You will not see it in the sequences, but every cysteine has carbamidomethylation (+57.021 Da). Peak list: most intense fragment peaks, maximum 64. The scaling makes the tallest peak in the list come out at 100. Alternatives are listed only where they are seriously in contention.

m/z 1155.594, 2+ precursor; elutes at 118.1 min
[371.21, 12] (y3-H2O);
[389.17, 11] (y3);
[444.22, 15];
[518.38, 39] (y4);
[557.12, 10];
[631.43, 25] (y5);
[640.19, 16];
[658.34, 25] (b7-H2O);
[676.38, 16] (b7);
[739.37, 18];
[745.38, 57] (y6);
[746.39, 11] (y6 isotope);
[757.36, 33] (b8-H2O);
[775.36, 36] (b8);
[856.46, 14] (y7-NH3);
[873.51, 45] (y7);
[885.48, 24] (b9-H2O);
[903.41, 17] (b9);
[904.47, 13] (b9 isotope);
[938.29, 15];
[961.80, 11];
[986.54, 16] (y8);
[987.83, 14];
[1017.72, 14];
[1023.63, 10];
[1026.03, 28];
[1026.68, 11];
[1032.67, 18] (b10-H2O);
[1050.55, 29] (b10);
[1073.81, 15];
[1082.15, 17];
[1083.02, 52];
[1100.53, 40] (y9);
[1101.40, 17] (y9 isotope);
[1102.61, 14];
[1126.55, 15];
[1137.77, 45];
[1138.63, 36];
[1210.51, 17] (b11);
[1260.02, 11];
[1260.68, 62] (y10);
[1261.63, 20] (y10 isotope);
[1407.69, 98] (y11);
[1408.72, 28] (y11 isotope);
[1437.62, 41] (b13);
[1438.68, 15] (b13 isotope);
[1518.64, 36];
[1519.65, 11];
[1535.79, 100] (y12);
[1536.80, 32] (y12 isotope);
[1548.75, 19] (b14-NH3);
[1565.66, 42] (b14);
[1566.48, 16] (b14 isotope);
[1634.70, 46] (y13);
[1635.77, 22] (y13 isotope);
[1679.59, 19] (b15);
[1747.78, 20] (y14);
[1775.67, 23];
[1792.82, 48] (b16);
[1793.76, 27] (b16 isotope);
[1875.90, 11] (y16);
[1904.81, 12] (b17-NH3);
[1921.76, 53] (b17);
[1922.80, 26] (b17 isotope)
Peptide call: TSFVGALVQFCNLQNLEEIK - secure, 99%
Modified residues: only the fixed ones | Elemental formula: C103H164N26O32S | Monoisotopic mass: 2309.1726 Da | Explained intensity: 74% | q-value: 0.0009 | From protein: ADP-ribosylation factor guanine nucleotide-exchange factor SEC7 (SEC7, P11075) | Residues: 1137-1156 | Taxon: Saccharomyces cerevisiae | Measured neutral mass: 2309.173 Da

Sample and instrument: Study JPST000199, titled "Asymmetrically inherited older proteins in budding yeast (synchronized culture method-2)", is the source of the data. Material from Saccharomyces cerevisiae was analysed. Sample details: run type: fraction series; material: daughter cells; time: one synchronized cell cycle from virgin G1 cells; fraction: 5. Digestion: trypsin. Instrument: LTQ Orbitrap. Fragment m/z values are accurate only to about 0.5.